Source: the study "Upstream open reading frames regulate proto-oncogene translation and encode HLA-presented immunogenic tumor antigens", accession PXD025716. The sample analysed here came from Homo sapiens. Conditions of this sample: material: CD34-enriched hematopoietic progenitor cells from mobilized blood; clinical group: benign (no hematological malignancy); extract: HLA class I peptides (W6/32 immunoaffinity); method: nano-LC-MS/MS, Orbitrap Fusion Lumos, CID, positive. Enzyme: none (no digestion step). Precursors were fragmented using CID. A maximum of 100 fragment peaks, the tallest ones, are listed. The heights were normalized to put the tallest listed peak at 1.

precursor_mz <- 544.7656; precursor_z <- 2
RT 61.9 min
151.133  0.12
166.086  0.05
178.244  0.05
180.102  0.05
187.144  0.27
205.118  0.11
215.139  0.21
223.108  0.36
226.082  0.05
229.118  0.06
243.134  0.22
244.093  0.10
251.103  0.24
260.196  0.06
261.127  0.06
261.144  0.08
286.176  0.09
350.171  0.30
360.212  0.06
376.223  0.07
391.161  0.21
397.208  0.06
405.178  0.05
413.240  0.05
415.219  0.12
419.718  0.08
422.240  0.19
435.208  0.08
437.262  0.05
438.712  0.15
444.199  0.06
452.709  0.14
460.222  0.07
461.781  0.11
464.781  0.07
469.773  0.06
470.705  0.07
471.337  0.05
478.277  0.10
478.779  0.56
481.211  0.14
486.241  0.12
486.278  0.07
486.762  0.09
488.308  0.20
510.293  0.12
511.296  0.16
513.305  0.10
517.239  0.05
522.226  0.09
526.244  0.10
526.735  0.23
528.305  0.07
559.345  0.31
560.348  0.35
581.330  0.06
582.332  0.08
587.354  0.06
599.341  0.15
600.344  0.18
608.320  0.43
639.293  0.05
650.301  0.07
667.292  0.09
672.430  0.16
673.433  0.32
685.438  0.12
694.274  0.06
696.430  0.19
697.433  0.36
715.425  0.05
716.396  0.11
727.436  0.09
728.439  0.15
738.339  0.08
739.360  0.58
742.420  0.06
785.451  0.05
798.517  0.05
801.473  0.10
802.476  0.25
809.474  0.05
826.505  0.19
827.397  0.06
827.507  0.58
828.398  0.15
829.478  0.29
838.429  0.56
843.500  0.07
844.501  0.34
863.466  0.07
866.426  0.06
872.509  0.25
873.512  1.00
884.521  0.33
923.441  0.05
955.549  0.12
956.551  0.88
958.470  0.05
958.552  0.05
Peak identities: 166.09 y1, 223.11 y2, 422.24 y4, 608.32 y5, 739.36 y6, 838.43 y7, 419.72 y7++, 251.10 b2, 350.17 b3, 481.21 b4, 667.29 b5, 866.43 b7, 923.44 b8, 639.29 a5
Peptide: SYVMWKAGF
ID confidence: 0.99
PTMs: none | Chemical formula: C53H73N11O12S | Explained intensity: 20% | Bonds covered: 6 of 8 | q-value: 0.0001 | Organism: Homo sapiens | Order not shown by the fragments: S1-Y2, K6-A7
Another precursor seems to contribute: TLAEIAKVEL, charge 2, m/z 543.82; its peaks: 215.14 b2, 261.14 y2, 286.18 b3, 360.21 y3, 415.22 b4, 488.31 y4, 528.31 b5, 559.35 y5, 599.34 b6, 672.43 y6, 727.44 b7, 801.47 y7, 826.51 b8, 872.51 y8, 955.55 b9